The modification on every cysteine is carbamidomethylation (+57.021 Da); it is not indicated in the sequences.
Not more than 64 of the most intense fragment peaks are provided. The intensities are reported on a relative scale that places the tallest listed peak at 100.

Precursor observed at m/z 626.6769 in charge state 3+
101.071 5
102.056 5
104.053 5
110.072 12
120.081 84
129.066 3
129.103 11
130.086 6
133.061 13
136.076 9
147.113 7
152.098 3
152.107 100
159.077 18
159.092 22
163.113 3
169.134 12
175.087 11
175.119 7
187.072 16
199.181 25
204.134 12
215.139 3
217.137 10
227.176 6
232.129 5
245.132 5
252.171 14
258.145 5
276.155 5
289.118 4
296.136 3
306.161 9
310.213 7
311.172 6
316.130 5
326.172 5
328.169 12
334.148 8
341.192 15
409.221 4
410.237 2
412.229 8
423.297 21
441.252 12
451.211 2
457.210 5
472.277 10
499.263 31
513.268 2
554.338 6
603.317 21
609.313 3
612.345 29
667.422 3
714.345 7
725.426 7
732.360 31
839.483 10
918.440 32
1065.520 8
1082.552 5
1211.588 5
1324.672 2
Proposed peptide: ILK(cr)MLEDQNLISAHGK
Assignment confidence: high
Could also be: none
Modified residues: crotonylation on K3 | Molecular formula: C83H140N22O25S | Theoretical neutral mass: 1877.0081 Da | Mass error: +0.4 ppm | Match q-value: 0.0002 | Source protein: cAMP-activated global transcriptional regulator CRP (crp, P0ACK0) | Organism: Escherichia coli | Precursor neutral mass: 1877.009 Da | Stretches of unproven order: D7-Q8
Peak assignments: 101.071 (Q immonium) | 102.056 (E immonium) | 104.053 (M immonium) | 110.072 (H immonium) | 129.103 (y1-18) | 130.086 (y1-17) | 147.113 (y1) | 199.181 (a2) | 204.134 (y2) | 227.176 (b2) | 296.136 (int. SAH) | 341.192 (y3) | 409.221 (int. ISAH) | 412.229 (y4) | 423.297 (b3) | 441.252 (int. LK(cr)M) | 499.263 (y5) | 554.338 (b4) | 612.345 (y6) | 667.422 (b5) | 725.426 (y7) | 839.483 (y8) | 1065.520 (y10-17) | 1082.552 (y10) | 1211.588 (y11) | 1324.672 (y12)

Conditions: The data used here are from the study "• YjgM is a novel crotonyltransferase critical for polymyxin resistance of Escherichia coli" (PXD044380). The sample comes from Escherichia coli. Experimental condition: material: whole-cell protein; genotype: wild type; extract: crotonyl-lysine peptide enrichment. Protease used: trypsin. Instrument used: Q Exactive. Fragmentation used: HCD.